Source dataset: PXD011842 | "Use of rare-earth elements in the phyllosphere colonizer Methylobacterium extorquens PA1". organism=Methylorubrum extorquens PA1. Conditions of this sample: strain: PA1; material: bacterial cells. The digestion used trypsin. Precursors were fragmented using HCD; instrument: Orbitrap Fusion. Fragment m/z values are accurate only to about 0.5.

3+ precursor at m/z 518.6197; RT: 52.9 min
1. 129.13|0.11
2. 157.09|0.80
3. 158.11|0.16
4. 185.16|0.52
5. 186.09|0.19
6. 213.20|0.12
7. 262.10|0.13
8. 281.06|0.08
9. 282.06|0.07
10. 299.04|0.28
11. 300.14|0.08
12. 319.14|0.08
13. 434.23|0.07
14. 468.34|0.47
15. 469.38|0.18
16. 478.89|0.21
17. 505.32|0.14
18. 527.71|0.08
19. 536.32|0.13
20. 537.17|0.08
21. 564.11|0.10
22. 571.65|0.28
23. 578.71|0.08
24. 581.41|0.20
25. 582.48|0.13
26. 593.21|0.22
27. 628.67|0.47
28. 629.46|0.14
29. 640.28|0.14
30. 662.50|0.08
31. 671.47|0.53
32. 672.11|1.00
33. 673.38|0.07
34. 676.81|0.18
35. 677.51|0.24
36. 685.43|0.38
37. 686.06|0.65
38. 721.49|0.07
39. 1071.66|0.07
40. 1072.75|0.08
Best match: ALNALDSC[Carbamidomethyl]KLPRPV
Reliability: 99%
PTMs: carbamidomethylation on C8
Formula: C67H116N20O20S
Calculated mass: 1552.8395 Da
Error: -1.5 ppm
Explained intensity: 38%
Measured neutral mass: 1552.837 Da
Fragment matches: [(157.09, "a2"), (185.16, "b2"), (468.34, "y4"), (469.38, "y4 M+1"), (536.32, "y9^2+"), (581.41, "y5"), (593.21, "y10^2+"), (628.67, "y11^2+"), (685.43, "b7 or y12^2+"), (1071.66, "y9")]